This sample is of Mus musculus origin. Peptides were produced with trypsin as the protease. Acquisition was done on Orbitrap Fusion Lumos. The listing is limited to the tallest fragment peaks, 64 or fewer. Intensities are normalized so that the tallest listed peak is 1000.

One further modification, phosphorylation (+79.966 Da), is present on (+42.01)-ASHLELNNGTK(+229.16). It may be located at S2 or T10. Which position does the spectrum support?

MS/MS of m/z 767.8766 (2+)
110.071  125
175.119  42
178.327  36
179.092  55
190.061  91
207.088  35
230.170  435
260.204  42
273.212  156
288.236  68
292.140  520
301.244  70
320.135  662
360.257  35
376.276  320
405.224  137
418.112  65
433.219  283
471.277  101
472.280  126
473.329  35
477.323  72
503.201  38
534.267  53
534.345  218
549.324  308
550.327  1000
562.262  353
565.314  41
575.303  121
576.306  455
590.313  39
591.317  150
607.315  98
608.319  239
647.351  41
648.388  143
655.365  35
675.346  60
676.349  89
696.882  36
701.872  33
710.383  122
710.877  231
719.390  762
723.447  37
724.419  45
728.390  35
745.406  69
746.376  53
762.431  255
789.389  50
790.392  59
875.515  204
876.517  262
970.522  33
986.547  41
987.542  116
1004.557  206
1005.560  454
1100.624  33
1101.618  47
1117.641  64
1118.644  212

On the basis of y3 at 534.345, y5 at 762.431 and y7 at 1004.557, the site that fits is S2, not T10. S2 bears the modification, and the peptide is (+42.01)-AS(+79.97)HLELNNGTK(+229.16).

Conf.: 99%
Fragment assignments: 376.276 y1 | 477.323 y2 | 534.345 y3 | 648.388 y4 | 762.431 y5 | 875.515 y6 | 1004.557 y7 | 1117.641 y8 | 418.112 b3 | 745.406 y5-NH3 | 986.547 y7-H2O | 1100.624 y8-NH3 | 320.135 b3-H3PO4 | 433.219 b4-H3PO4 | 562.262 b5-H3PO4 | 675.346 b6-H3PO4 | 789.389 b7-H3PO4 | 110.071 imm(H) | 230.170 whole tag